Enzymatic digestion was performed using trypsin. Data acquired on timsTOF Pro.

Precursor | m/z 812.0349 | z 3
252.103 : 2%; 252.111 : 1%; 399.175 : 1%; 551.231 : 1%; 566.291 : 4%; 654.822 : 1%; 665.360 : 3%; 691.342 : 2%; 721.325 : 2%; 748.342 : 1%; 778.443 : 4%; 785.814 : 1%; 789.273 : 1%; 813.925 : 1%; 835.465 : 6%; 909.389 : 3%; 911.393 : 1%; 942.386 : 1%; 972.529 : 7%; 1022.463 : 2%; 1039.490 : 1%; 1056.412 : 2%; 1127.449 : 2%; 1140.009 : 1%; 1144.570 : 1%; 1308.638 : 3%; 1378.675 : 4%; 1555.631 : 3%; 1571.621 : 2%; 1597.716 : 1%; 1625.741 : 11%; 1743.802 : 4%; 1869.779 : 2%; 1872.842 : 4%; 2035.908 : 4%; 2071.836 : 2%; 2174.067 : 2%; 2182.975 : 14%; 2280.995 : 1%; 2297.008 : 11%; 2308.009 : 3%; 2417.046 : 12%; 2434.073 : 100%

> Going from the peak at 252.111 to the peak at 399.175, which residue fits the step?
With a residue mass of 147.068, phenylalanine (F) matches the gap of 147.064.

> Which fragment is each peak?
566.29 y4
665.36 y5 +V
778.44 y6 +L
835.47 y7 +G
972.53 y8 +H
1144.57 y10 +GD
1378.68 y12 +AY
1743.80 y15 +SYD
1872.84 y16 +E
2035.91 y17 +Y
2182.98 y18 +F
2297.01 y19 +N
252.11 b2 +HN
399.18 b3 +F
1056.41 b8
1127.45 b9 +A
1140.01 y19-18^2
2434.07 parent

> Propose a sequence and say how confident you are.
HNFYESYDAYGDHGLVYIDR (confidence 99%)

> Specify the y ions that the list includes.
y4, y5, y6, y7, y8, y10, y12, y15, y16, y17, y18 and y19.

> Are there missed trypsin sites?
No, none.

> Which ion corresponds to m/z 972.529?
The ion at m/z 972.529 is y8, corresponding to the last 8 residues (HGLVYIDR), charge 1+.